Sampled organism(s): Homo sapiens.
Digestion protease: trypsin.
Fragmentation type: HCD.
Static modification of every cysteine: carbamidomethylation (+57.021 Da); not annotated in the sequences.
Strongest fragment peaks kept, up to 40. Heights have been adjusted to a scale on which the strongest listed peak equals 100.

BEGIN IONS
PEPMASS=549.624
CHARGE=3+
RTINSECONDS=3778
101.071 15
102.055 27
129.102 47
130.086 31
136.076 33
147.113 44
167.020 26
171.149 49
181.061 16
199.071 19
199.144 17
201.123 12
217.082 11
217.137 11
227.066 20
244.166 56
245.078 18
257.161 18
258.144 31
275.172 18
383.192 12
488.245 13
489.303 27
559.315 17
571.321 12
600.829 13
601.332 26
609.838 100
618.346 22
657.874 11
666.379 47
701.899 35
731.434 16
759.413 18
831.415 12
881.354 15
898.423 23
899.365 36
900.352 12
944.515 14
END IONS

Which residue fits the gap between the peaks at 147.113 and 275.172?
Gap 128.059: glutamine (Q), residue mass 128.059.

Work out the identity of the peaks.
y1 +K at 147.113 | y2 +Q at 275.172 | y4 +TL at 489.303 | y5 +E at 618.346 | y6 +L at 731.434 | y9^2 +RTE at 559.315 | y10^2 +T at 609.838 | y11^2 +L at 666.379 | y12^2 +A at 701.899 | y13^2 +D at 759.413 | b2 +ED at 245.078 | y1-H2O at 129.102 | y1-NH3 at 130.086 | y2-H2O at 257.161 | y2-NH3 at 258.144 | y10-H2O^2 at 600.829 | b2-H2O at 227.066 | b8-H2O at 898.423 | a1 at 102.055 | a2 at 217.082 | int(TRTE) at 488.245 | Imm-Q at 101.071

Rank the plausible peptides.
- EDALTRTELETLQK | confident

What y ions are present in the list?
y1, y2, y4, y5, y6, y9, y10, y11, y12 and y13.

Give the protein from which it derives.
DnaJ homolog subfamily C member 1 (DNAJC1, Q96KC8), residues 261 to 274.

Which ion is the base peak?
The identity of the m/z 609.838 peak is y10^2: the last 10 residues (TRTELETLQK), charge 2+.